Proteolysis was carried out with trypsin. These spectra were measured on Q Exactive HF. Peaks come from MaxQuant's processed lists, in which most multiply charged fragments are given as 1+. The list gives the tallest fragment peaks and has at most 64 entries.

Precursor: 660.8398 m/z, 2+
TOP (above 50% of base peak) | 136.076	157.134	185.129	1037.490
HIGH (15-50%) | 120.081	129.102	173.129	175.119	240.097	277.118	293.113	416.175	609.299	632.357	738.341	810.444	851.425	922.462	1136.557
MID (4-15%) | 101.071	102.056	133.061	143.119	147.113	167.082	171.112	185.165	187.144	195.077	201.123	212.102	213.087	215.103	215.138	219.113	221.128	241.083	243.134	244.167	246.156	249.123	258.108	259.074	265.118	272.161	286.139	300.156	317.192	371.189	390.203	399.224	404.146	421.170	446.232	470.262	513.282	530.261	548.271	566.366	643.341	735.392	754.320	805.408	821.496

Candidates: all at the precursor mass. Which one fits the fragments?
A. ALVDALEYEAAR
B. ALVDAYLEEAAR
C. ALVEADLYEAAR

Candidate A, ALVDALEYEAAR. Matches (b and y ions) = 13 for A, 11 for B and 8 for C.

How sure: 90%
Peak annotations:
  175.12 y1 +R
  246.16 y2 +A
  317.19 y3 +A
  446.23 y4 +E
  609.30 y5 +Y
  738.34 y6 +E
  851.43 y7 +L
  922.46 y8 +A
  1037.49 y9 +D
  1136.56 y10 +V
  185.13 b2 +AL
  399.22 b4 +VD
  470.26 b5 +A
  157.13 a2
  215.10 int VD
  215.14 int LE-CO
  243.13 int LE
  265.12 int EY-CO
  286.14 int VDA
  293.11 int EY
  300.16 int DAL
  102.06 imm. E
  136.08 imm. Y